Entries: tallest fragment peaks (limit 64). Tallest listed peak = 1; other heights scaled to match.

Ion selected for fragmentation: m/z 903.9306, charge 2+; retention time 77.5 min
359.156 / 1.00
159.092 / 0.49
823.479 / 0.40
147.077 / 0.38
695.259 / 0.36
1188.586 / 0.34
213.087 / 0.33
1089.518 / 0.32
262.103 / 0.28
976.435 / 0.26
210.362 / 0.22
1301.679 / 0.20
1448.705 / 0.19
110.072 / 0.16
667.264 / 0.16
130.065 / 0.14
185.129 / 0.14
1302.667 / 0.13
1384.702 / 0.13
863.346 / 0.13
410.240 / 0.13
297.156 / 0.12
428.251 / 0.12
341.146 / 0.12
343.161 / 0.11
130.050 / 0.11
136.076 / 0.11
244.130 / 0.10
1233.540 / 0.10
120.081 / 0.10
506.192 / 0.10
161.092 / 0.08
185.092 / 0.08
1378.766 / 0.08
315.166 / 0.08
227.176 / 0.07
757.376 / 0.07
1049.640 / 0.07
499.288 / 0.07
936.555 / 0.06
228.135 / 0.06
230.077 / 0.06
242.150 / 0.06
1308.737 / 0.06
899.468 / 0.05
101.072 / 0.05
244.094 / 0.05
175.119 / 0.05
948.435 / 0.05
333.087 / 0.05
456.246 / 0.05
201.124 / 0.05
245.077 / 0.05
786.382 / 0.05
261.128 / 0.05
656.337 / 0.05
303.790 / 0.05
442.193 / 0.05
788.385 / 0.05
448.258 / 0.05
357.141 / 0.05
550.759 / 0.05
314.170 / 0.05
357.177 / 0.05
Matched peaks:
| m/z | ion |
|---|---|
| 101.072 | Imm-Q |
| 110.072 | Imm-H |
| 130.050 | y1-NH3+ |
| 147.077 | y1+ |
| 159.092 | Imm-W |
| 185.092 | PD-CO internal |
| 185.129 | AI internal |
| 213.087 | PD internal |
| 227.176 | IL internal |
| 244.094 | y2-H2O+ |
| 245.077 | y2-NH3+ |
| 261.128 | IM[+15.9949] internal |
| 262.103 | y2+ |
| 341.146 | y3-H2O+ |
| 359.156 | y3+ |
| 442.193 | y4-CH4SO+ |
| 506.192 | y4+ |
| 667.264 | a5+ |
| 695.259 | b5+ |
| 863.346 | b7+ |
| 948.435 | a8+ |
| 976.435 | b8+ |
| 1089.518 | b9+ |
| 1188.586 | b10+ |
| 1301.679 | b11+ |
| 1384.702 | b12-CH4SO+ |
| 1448.705 | b12+ |
Possible identities: {"C[+39.9949]WDLHPAILVIM[+15.9949]PDQ": "70%"}

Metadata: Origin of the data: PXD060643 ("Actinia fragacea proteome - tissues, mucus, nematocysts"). Sample species: Actinia fragacea. Enzyme: trypsin. Spectra from Q Exactive HF, fragmentation method HCD.